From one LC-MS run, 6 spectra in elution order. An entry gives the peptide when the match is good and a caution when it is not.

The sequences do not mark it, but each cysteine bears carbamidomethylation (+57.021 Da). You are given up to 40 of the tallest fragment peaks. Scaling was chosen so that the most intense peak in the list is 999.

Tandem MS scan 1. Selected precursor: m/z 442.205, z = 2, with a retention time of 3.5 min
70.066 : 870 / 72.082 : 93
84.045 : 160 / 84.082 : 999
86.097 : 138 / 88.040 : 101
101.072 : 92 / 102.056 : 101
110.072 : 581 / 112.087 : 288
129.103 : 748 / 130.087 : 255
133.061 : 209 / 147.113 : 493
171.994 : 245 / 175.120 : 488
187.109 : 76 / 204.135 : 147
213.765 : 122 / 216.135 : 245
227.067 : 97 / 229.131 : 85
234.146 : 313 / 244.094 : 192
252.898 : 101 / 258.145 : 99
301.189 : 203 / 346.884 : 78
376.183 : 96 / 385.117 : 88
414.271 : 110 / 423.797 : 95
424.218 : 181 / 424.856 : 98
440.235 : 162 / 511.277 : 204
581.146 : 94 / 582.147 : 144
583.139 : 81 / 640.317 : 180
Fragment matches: y1 175.12, y4 440.24, y5 511.28, y6 640.32, b2 244.09, y7-NH3++ 376.18, b2-NH3 227.07, a1 88.04, immonium E-H2O 84.05, immonium Q 101.07, immonium E 102.06, immonium H 110.07, immonium R-NH3 112.09
Putative IDs:
#1 DQEAGAHR (prob. 0.95)
Mods: none | Calculated monoisotopic mass: 882.3944 Da | Cleavages seen: 4 of 7 | Protein: tRNA endonuclease ANKZF1 (ANKZF1, Q9H8Y5) | Organism: Homo sapiens

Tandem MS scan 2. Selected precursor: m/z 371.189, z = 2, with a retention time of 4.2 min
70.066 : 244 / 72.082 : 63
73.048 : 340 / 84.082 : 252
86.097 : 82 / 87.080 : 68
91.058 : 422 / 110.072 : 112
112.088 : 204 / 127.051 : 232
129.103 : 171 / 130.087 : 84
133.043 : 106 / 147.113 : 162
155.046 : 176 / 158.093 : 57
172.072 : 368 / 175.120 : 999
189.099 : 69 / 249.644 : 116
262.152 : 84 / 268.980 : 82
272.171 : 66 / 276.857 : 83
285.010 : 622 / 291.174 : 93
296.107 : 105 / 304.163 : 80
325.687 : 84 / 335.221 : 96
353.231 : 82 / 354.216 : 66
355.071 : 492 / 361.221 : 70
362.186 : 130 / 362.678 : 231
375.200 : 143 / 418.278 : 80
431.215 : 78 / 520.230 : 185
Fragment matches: none made
Putative IDs: no confident match

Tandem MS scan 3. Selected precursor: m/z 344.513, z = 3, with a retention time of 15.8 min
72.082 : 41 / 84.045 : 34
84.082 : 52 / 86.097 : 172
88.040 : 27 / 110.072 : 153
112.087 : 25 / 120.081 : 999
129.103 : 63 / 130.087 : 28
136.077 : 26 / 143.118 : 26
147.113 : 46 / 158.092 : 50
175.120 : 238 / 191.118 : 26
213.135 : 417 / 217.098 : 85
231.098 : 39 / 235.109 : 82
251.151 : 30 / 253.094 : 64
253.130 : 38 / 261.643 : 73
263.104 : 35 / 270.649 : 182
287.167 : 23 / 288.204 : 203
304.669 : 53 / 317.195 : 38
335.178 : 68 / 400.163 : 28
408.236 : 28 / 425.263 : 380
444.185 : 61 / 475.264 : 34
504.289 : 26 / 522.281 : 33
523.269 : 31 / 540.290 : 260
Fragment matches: y1 175.12, y3 317.20, y5 475.26, b4 444.19, y1-NH3 158.09, immonium L/I 86.10, immonium D 88.04, immonium R-NH3 112.09
Putative IDs:
#1 RDDGLSAAAR (prob. 0.90)
Mods: none | Calculated monoisotopic mass: 1030.5156 Da | Cleavages seen: 4 of 9 | Protein: Small EDRK-rich factor 2 (SERF2, P84101) | Organism: Homo sapiens

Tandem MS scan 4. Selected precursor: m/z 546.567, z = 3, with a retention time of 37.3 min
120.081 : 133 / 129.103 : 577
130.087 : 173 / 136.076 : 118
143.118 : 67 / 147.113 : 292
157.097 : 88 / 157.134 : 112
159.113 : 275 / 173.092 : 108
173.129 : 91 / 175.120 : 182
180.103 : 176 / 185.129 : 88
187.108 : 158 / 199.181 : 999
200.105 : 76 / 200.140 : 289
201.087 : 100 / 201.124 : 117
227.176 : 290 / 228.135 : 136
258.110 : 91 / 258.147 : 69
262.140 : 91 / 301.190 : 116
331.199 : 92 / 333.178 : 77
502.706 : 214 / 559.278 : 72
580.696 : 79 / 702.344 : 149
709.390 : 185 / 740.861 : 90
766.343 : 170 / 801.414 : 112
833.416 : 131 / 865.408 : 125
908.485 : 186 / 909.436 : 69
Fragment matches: none made
Putative IDs: unassigned

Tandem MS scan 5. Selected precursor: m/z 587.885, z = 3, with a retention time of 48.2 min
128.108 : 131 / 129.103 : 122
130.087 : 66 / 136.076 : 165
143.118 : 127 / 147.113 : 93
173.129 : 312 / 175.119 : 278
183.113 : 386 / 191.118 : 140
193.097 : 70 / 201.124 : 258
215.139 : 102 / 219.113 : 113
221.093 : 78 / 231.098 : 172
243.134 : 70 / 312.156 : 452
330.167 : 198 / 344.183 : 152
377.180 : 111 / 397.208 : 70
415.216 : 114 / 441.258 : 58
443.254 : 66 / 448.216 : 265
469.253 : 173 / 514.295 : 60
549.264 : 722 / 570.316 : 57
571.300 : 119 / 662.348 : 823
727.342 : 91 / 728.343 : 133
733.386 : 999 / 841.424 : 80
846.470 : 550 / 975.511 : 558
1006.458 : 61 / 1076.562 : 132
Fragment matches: none made
Putative IDs: unknown
Part of the spectrum fits: VTELALTASDR/2 at m/z 588.32, with y1 175.12, b2 201.12, b3 330.17, y3 377.18, y4 448.22, y5 549.26, y6 662.35, y7 733.39, y8 846.47, y9 975.51, y10 1076.56

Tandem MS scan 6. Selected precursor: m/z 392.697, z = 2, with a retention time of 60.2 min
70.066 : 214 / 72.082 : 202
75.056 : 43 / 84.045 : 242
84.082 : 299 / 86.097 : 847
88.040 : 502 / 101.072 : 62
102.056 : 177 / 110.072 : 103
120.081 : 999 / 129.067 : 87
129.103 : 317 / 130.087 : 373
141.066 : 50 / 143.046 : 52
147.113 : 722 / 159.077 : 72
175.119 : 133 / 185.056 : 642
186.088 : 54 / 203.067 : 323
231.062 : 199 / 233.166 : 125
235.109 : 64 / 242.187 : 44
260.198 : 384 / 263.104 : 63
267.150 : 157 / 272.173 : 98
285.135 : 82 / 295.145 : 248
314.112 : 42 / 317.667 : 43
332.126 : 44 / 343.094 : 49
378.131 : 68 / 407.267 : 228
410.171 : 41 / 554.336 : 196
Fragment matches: none made
Putative IDs: unidentified

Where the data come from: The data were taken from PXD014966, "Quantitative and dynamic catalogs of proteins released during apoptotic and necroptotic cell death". The sample was prepared from Homo sapiens. The sample: time: 7 h; method: label-free. Protein cleavage by trypsin. Peptide fragmentation: HCD.